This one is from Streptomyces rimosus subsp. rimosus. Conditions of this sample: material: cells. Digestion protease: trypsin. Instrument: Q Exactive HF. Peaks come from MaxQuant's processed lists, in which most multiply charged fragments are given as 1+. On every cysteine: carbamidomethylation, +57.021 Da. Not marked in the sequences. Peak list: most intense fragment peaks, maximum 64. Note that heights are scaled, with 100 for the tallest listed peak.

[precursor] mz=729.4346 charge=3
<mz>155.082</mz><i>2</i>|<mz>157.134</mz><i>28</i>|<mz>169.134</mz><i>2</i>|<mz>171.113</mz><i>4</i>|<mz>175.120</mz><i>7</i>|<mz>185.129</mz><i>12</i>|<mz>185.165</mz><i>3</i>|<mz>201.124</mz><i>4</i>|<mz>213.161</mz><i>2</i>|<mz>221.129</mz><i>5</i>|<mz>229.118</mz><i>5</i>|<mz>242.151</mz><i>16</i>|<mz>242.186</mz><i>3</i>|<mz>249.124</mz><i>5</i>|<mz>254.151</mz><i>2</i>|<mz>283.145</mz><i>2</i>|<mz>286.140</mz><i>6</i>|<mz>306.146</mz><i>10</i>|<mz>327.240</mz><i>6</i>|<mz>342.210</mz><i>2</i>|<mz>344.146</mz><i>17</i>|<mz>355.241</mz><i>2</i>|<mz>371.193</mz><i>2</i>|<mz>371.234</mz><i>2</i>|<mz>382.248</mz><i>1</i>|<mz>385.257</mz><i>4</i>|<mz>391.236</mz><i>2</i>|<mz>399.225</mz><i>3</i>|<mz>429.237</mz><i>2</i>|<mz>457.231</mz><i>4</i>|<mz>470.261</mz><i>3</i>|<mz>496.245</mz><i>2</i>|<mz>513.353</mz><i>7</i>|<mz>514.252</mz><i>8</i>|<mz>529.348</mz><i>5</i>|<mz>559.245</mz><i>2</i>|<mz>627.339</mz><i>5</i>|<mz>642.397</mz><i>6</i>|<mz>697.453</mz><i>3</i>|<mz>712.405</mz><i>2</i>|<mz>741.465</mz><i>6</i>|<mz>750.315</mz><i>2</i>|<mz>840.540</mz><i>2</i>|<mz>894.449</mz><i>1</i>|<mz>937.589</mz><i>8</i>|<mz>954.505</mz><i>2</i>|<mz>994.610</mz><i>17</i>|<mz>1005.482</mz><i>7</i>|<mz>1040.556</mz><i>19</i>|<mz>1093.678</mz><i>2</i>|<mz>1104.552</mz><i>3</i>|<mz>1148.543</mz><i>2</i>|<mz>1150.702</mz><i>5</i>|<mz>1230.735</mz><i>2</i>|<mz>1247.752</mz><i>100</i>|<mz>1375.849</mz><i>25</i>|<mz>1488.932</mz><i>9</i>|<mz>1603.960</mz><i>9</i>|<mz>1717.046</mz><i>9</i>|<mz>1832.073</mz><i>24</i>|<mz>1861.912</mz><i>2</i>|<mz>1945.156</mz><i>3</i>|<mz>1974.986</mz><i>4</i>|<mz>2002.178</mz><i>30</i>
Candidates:
#1 AIGIDLDIKPGVGPVVEKPIR: 0.99
Modified residues: none
Precursor error: -0.7 ppm
Explained intensity: 78%
Backbone bonds with an ion: 18 of 20
Protein match: Uroporphyrinogen decarboxylase (hemE, A0ABY3Z152)
Position in protein: 94-114
Organism: Streptomyces rimosus
Measured neutral mass: 2185.282 Da
Order taken from the database: A1-I2, P19-I20
Peak annotations: 175.120 [y(1)] | 385.257 [y(3)] | 513.353 [y(4)] | 642.397 [y(5)] | 741.465 [y(6)] | 371.234 [y(6)^2] | 840.540 [y(7)] | 937.589 [y(8)] | 994.610 [y(9)] | 1093.678 [y(10)] | 1150.702 [y(11)] | 1247.752 [y(12)] | 1375.849 [y(13)] | 1488.932 [y(14)] | 1603.960 [y(15)] | 1717.046 [y(16)] | 1832.073 [y(17)] | 1945.156 [y(18)] | 2002.178 [y(19)] | 185.129 [b(2)] | 242.151 [b(3)] | 470.261 [b(5)] | 1230.735 [y(12)-NH3] | 157.134 [a(2)] | 155.082 [internal PG] | 171.113 [internal IG] | 201.124 [internal ID-CO] | 229.118 [internal ID] | 242.186 [internal IK] | 254.151 [internal PGV] | 286.140 [internal GID] | 344.146 [internal DLD] | 382.248 [internal KPGV] | 399.225 [internal IGID] | 457.231 [internal IDLD]